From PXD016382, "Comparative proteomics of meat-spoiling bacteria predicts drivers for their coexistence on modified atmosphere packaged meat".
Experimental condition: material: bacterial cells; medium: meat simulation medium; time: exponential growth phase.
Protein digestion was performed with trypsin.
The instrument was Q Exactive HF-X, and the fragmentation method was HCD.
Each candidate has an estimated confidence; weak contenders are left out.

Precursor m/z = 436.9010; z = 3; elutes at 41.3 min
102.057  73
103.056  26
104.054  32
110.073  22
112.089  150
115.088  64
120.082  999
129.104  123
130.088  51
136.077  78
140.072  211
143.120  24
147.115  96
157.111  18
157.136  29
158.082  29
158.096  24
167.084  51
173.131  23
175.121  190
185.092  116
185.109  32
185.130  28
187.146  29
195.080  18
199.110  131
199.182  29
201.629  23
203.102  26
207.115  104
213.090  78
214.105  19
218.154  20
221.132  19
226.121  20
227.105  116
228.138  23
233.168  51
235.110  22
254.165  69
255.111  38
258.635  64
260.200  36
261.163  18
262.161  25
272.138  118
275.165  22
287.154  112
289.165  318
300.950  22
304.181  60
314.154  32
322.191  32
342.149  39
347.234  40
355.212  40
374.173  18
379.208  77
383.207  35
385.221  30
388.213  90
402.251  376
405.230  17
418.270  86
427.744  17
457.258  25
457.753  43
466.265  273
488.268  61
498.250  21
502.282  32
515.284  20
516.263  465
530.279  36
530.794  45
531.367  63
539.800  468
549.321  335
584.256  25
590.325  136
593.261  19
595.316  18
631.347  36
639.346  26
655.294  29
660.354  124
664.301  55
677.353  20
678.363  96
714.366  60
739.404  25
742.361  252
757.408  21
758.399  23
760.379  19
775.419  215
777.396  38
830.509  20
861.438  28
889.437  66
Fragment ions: {"175.121": "y1", "289.165": "y2", "402.251": "y3", "201.629": "y3^2", "549.321": "y4", "275.165": "y4^2", "678.363": "y5", "775.419": "y6", "388.213": "y6^2", "466.265": "y7^2", "539.800": "y8^2", "590.325": "y9^2", "760.379": "b6", "157.111": "y1-18", "158.096": "y1-17", "272.138": "y2-17", "385.221": "y3-17", "660.354": "y5-18", "757.408": "y6-18", "758.399": "y6-17", "379.208": "y6-18^2", "457.258": "y7-18^2", "457.753": "y7-17^2", "530.794": "y8-18^2", "213.090": "b2-18", "516.263": "b4-18", "258.635": "b4-18^2", "742.361": "b6-18", "889.437": "b7-18", "102.057": "a1", "203.102": "a2", "199.110": "PE-28 internal", "227.105": "PE internal", "228.138": "IN internal", "233.168": "FI-28 internal", "254.165": "RP internal", "261.163": "FI internal", "304.181": "FR internal", "374.173": "PEF internal", "383.207": "RPE internal", "405.230": "TFR internal", "502.282": "TFRP internal", "530.279": "FRPE internal", "112.089": "R-17 immonium", "120.082": "F immonium"}
Best hit: ETFRPEFINR (confident, 99%)
PTMs: none
Elemental formula: C59H89N17O17
Calculated mass: 1307.6622 Da
Bond coverage: 9 of 9
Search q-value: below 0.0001
Neutral mass: 1307.681 Da
Residues the ladder does not order: none